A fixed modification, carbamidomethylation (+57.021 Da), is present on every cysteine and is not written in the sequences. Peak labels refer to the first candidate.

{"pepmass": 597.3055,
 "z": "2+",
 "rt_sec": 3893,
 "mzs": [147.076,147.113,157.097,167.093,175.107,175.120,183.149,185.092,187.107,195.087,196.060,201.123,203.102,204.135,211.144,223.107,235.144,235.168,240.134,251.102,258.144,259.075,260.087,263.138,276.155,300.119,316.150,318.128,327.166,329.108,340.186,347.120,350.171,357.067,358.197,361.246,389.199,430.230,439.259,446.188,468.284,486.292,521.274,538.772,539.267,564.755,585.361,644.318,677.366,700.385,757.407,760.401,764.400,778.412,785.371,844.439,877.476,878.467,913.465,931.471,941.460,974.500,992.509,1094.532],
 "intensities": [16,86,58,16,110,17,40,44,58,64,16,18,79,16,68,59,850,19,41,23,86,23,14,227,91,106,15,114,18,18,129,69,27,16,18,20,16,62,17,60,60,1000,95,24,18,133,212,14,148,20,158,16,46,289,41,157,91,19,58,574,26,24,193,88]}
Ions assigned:
486.29  y4
235.14  a2
931.47  y9
263.14  b2
585.36  y5
757.41  y7
844.44  y8
340.19  internal PLE
276.16  y2
1094.53  y10
258.14  y2-H2O
147.11  y1
347.12  internal SSGD
211.14  internal PL
468.28  y4-H2O
223.11  internal YS-CO
913.47  y9-H2O
183.15  internal PL-CO
350.17  b3
251.10  internal YS
700.39  y6
260.09  internal SGD
Proposed sequence: VYSSGDVPLEK (near certain)
Modified residues: none
Molecular formula: C53H84N12O19
Theoretical neutral mass: 1192.5976 Da
Mass error: -0.9 ppm
Cleavages seen: 9 of 10
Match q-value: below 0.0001
Protein: Cell wall surface anchor family protein (Bd2740, Q6MJN2)

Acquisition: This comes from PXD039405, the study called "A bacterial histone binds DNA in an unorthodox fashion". Experimental condition: organism: Bdellovibrio bacteriovorus; material: cells; extract: whole cell extract; method: Q Exactive, HCD, 120 min gradient. The protein sample was treated with trypsin for digestion. Peptide fragmentation: HCD.